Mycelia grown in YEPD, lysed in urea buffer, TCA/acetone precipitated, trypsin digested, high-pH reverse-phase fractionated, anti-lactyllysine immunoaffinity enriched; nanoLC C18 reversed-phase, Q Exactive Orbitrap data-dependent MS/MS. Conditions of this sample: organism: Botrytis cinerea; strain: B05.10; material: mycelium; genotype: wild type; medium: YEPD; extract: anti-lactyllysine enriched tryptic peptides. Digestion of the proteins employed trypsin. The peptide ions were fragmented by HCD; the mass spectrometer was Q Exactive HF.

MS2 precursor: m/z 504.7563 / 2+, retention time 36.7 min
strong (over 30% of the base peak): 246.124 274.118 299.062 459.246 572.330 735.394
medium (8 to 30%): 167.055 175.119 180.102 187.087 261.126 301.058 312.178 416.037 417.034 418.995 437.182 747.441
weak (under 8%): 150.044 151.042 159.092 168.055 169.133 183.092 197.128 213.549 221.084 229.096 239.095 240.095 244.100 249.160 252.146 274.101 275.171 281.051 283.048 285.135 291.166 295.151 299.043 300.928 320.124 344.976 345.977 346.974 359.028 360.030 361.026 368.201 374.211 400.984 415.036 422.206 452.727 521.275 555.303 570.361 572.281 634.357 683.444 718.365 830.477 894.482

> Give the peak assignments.
| m/z | ion |
|---|---|
| 175.119 | y1 |
| 312.178 | y2 |
| 459.246 | y3 |
| 572.330 | y4 |
| 735.394 | y5 |
| 368.201 | y5²⁺ |
| 274.118 | b2 |
| 437.182 | b3 |
| 295.151 | y2-NH3 |
| 555.303 | y4-NH3 |
| 718.365 | y5-NH3 |
| 452.727 | y6-NH3²⁺ |
| 246.124 | a2 |
| 285.135 | internal FH |
| 159.092 | imm(W) |

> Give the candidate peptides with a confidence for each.
- SWYLFHR (confident)

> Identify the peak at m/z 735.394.
m/z 735.394: y5, the last 5 residues (YLFHR), charge 1+.

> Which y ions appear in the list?
y1, y2, y3, y4 and y5.

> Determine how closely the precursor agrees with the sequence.
That is an error of +0.3 ppm, since the calculated m/z is 504.7561.